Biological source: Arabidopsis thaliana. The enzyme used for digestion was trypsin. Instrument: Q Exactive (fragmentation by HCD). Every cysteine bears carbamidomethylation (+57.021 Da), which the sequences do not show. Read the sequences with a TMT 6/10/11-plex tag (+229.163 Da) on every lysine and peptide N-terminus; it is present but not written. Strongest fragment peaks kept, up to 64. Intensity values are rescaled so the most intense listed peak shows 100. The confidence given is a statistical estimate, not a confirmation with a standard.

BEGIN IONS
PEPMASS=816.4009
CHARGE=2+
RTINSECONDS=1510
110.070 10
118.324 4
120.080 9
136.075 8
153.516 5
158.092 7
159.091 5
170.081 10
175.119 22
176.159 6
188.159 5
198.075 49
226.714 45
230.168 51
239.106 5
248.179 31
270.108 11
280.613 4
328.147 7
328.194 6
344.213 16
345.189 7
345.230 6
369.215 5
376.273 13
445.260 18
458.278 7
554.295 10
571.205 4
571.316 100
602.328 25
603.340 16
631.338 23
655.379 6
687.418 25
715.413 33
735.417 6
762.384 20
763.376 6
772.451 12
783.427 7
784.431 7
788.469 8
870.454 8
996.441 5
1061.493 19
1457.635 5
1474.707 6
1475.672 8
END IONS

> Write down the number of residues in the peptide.
Its length is 12 residues.

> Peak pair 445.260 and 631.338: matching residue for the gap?
The gap amounts to 186.078; the matching residue is tryptophan (W) at residue mass 186.079.

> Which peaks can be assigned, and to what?
y1-NH3 at 158.092, imm. W at 159.091, y1 at 175.119, intact tag at 230.168, y3-NH3 at 328.194, b1 at 344.213, y3 at 345.230, b2 at 445.260, y5-NH3 at 554.295, y5 at 571.316, a3 at 603.340, b3 at 631.338, b4 at 762.384, b4 13C at 763.376, b7 at 1061.493

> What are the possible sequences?
NTWMPSDPEGLR
Estimated confidence: high
Also possible: none close

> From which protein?
Probable beta-1,3-galactosyltransferase 13 (B3GALT13, Q9LKA9), residues 105 to 116 (not unique: other genes encoding it, 1).

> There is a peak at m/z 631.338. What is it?
The ion b3 accounts for m/z 631.338: the first 3 residues (NTW), charge 1+.